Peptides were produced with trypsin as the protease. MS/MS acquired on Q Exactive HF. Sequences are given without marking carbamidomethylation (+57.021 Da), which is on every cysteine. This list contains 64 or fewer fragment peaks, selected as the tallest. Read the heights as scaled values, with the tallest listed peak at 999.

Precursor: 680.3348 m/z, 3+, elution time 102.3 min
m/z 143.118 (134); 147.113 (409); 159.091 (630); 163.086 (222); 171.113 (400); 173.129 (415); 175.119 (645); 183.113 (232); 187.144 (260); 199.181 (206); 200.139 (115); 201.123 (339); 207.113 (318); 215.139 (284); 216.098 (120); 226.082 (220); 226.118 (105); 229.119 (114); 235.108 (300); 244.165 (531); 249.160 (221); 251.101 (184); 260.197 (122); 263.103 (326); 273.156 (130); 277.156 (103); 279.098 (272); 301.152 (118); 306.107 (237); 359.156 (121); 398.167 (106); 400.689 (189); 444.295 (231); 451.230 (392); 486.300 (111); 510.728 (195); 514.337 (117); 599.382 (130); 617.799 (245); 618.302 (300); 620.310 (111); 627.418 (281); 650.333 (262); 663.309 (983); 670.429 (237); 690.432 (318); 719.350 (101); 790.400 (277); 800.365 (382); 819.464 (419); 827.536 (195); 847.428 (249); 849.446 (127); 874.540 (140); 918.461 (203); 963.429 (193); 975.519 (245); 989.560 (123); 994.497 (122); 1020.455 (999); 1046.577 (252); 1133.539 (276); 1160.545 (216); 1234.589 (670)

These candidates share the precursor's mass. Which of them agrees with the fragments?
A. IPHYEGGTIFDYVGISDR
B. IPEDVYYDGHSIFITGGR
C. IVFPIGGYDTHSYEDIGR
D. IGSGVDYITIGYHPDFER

D fits best. Matched ions (b and y): 1 for A, 1 for B, 1 for C and 13 for D.

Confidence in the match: 99%
Ions assigned: 175.119 = y1 | 451.230 = y3 | 226.118 = y3++ | 663.309 = y5 | 800.365 = y6 | 400.689 = y6++ | 963.429 = y7 | 1020.455 = y8 | 510.728 = y8++ | 1133.539 = y9 | 1234.589 = y10 | 617.799 = y10++ | 171.113 = b2 | 143.118 = a2 | 301.152 = GSGV internal | 359.156 = SGVD internal | 618.302 = y10++ iso1